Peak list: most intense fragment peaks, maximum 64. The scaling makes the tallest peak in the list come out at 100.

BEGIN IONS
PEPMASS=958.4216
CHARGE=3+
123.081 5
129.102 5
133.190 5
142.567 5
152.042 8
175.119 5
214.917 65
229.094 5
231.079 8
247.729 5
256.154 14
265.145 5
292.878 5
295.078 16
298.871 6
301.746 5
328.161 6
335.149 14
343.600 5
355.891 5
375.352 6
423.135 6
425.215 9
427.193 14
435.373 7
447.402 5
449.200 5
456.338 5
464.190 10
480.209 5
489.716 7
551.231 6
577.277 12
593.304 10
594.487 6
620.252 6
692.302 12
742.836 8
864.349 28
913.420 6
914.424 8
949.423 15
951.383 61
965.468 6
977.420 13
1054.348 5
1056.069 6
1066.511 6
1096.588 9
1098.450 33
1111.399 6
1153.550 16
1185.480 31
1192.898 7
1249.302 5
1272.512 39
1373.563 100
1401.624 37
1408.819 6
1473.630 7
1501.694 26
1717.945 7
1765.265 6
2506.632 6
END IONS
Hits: {"M(ox)M(ox)QKPGSNAPVGGNVTSSFSGDDLEC(cam)R": "near certain, 99%"}
PTMs: oxidation on M1, oxidation on M2 and carbamidomethylation on C26
Molecular formula: C115H185N35O45S3
Precursor error: +0.1 ppm
Intensity explained: 59%
Backbone bonds with an ion: 16 of 26
Order not fixed by the main ion series: P5-A9, P10-N14, G21-D22
Marked peaks: {"175.119": "y1", "229.094": "int. GGN", "231.079": "b2-CH4SO", "295.078": "b2", "328.161": "int. VGGN", "335.149": "y2", "423.135": "b3", "425.215": "int. PVGGN", "427.193": "int. PGSNA", "464.190": "y3", "480.209": "b9-H2O++", "551.231": "b4", "577.277": "y4", "692.302": "y5", "864.349": "y7", "913.420": "b9-CH4SO", "949.423": "a9", "951.383": "y8", "977.420": "b9", "1098.450": "y9", "1185.480": "y10", "1272.512": "y11", "1373.563": "y12", "1401.624": "b14"}

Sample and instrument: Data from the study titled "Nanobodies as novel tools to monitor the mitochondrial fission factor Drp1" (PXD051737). Species: Homo sapiens. The protein sample was treated with trypsin for digestion. MS/MS acquired on Q Exactive HF. Fragment peaks have been charge-reduced to 1+ wherever their charge could be determined.